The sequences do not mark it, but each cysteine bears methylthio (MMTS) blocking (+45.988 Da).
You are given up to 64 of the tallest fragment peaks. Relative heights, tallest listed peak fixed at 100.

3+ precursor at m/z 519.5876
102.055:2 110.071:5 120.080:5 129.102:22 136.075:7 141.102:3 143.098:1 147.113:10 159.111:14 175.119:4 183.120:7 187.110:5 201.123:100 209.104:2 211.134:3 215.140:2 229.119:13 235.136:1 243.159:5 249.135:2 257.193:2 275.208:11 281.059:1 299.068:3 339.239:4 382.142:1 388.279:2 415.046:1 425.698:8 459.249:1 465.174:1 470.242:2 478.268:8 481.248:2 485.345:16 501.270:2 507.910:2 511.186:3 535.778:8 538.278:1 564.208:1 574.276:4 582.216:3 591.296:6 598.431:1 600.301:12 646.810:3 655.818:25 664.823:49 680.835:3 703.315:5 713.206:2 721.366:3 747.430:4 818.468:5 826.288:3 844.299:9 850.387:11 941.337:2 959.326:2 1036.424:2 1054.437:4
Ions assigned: y1 (147.113), y2 (275.208), y4 (485.345), y5 (598.431), y6 (747.430), y7 (818.468), y8^2 (478.268), y9^2 (535.778), y10^2 (600.301), y11^2 (664.823), y12^2 (721.366), y12^3 (481.248), b2 (229.119), b8 (959.326), y1-H2O (129.102), y10-H2O^2 (591.296), y11-H2O^2 (655.818), a2 (201.123), int(HA) (209.104), int(PIK) (339.239), imm(E) (102.055), imm(H) (110.071)
Peptide: DLEEDHACIPIKK, 0.99
PTMs: only the fixed ones; Formula: C66H109N17O22S2; Calculated mass: 1555.7375 Da; Cleavages seen: 11 of 12; From protein: Tr-type G domain-containing protein (HPBE_LOCUS10213, A0A183FR02); Protein positions: 554-566; Species: Heligmosomoides polygyrus; Stretches of unproven order: P10-I11

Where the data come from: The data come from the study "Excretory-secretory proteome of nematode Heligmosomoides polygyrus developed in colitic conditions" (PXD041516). The origin of the sample is Heligmosomoides polygyrus bakeri. Recorded for this sample: material: excretory-secretory products; time: L4 stage (6 days post infection). For digestion, trypsin was used. Spectra were acquired on LTQ Orbitrap Elite.